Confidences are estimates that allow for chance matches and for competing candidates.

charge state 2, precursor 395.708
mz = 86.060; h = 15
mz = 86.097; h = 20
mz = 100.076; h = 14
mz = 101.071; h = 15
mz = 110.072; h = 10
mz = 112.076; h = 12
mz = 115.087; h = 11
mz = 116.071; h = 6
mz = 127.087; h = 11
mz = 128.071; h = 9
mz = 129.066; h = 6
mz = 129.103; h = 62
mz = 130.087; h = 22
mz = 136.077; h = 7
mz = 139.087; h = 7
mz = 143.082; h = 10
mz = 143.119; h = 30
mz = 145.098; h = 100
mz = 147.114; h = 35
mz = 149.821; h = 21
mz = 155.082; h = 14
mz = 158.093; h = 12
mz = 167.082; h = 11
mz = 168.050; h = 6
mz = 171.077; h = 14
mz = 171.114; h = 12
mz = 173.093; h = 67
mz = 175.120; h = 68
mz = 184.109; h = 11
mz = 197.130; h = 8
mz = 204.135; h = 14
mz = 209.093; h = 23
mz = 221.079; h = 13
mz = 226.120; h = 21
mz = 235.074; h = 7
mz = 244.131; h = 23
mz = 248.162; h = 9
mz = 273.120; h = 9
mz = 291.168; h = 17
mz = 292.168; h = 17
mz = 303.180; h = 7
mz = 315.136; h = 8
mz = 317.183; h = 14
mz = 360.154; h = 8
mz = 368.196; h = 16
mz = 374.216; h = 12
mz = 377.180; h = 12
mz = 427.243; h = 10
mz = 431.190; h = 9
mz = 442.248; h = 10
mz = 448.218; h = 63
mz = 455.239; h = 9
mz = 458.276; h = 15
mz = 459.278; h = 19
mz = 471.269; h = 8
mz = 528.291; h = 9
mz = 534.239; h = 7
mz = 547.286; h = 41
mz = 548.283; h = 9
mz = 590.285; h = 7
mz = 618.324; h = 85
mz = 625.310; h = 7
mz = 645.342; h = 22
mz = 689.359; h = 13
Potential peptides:
#1 TAAVASDR	almost certain
Mods: none; Share of listed intensity explained: 50%; Bond coverage: 6 of 7; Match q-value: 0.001; Source protein: Tubulointerstitial nephritis antigen-like (TINAGL1, Q9GZM7); Neutral mass: 789.401 Da; Specificity: one end was not made by the enzyme
Peaks accounted for: 115.087 -> internal AA-CO; 143.082 -> internal AA; 143.119 -> internal AV-CO; 145.098 -> a2; 155.082 -> b2-H2O; 158.093 -> y1-NH3; 171.114 -> internal AV; 173.093 -> b2; 175.120 -> y1; 226.120 -> b3-H2O; 244.131 -> b3; 273.120 -> y2-NH3; 360.154 -> y3-NH3; 377.180 -> y3; 431.190 -> y4-NH3; 448.218 -> y4; 547.286 -> y5; 618.324 -> y6; 689.359 -> y7

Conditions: Material from Homo sapiens was analysed. Protein cleavage by trypsin. Measured on Orbitrap Fusion Lumos (HCD).